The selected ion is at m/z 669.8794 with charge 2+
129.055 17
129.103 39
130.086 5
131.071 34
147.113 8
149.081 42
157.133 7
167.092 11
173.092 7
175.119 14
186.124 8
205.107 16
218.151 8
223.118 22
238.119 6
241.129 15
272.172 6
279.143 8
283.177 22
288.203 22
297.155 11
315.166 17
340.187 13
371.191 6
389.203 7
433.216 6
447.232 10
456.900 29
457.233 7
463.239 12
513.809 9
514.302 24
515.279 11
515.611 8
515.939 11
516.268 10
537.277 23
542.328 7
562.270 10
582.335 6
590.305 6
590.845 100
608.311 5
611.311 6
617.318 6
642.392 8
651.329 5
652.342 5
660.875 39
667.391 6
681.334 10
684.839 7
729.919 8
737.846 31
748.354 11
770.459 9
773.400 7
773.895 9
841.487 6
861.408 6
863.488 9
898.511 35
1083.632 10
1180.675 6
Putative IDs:
#1 GTPGKGAQKPELR	99%
Modifications: none; Calculated mass: 1337.7415 Da; Mass error: +2.0 ppm; Matched intensity: 39%; Cleavages seen: 10 of 12; Order not shown by the fragments: G1-T2, P10-E11
Matched peaks:
- 590.845: y11^2
- 660.875: p-H2O^2
- 898.511: y8
- 514.302: y4
- 288.203: y2
- 283.177: int. PGK
- 241.129: b6-NH3^2
- 175.119: y1
- 340.187: int. PEL
- 1083.632: y10
- 513.809: y9^2
- 770.459: y6
- 642.392: y5
- 542.328: y10^2
- 1180.675: y11
- 841.487: y7
- 238.119: b3-H2O
- 582.335: y11-NH3^2

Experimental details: Derived from Mus musculus. Sample conditions: material: testis lysate; treatment: immunoprecipitation with anti-SMG7. Digest: trypsin. MS2 spectra: HCD, acquired on LTQ Orbitrap Elite.